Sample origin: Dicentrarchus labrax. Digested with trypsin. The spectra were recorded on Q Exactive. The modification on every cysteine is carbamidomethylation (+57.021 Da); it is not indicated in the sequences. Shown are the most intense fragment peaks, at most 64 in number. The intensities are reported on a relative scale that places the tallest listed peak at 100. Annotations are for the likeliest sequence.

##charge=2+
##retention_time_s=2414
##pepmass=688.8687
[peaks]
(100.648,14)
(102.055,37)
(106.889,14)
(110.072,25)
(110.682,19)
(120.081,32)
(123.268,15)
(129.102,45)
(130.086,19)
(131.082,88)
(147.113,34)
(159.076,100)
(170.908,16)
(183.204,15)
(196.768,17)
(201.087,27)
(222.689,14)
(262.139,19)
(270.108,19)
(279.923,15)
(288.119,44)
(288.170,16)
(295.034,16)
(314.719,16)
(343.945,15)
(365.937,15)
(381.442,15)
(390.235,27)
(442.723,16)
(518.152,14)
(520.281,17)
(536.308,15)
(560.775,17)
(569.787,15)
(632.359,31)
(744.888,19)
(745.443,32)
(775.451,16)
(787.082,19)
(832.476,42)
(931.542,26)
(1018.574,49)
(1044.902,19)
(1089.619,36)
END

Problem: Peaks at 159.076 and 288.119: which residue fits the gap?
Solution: Gap of 129.043 observed, consistent with residue mass 129.043 for glutamate (E).

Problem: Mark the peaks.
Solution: y1 +K (147.113), y2 +D (262.139), y3 +K (390.235), y5 +LE (632.359), y6 +L (745.443), y7 +S (832.476), y8 +V (931.542), y9 +S (1018.574), y10 +A (1089.619), b2 +SA (159.076), b3 +E (288.119), y1-18 (129.102), y1-17 (130.086), y10-18^2 (536.308), b3-18 (270.108), a2 (131.082), int(AE) (201.087), immonium E (102.055)

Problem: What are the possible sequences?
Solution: SAEASVSLLEKDK, 99%

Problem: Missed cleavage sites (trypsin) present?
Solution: After K11; 1 in total.

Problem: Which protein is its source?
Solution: Rho-associated protein kinase (rock1, A0A8C4ERE8), residues 481 to 493.